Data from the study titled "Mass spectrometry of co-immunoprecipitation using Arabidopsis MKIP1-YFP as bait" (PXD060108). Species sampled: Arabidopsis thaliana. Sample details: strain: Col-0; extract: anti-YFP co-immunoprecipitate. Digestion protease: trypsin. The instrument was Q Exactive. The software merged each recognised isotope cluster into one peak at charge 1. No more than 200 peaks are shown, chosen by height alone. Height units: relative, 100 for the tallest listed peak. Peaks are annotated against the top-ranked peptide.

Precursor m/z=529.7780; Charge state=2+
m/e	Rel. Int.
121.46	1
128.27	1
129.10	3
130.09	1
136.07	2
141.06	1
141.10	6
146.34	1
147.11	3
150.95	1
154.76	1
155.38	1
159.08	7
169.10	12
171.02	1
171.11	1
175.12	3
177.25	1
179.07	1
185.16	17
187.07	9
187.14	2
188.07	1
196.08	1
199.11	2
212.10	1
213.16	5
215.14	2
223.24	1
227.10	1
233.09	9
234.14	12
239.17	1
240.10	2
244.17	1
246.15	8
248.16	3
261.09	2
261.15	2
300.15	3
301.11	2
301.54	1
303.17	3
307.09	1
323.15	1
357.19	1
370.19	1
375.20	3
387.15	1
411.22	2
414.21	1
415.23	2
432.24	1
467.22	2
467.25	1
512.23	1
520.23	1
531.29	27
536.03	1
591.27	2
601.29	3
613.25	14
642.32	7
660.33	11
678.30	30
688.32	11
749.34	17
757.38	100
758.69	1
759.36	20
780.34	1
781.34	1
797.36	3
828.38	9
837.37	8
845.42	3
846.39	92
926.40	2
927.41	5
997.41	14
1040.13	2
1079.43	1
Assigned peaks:
846.39	y9
678.30	y7
185.16	a2
749.34	y8
234.14	y2
828.38	y9-18
213.16	b2
129.10	y1-18
147.11	y1
591.27	y6
520.23	y5
130.09	y1-17
Suggested sequence: LVPASANGDSK
Posterior probability: 0.99
Mods: none
Formula: C44H75N13O17
Matched intensity: 36%
Backbone bonds with an ion: 7 of 10
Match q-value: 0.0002
Order not fixed by the main ion series: L1-V2, N7-D9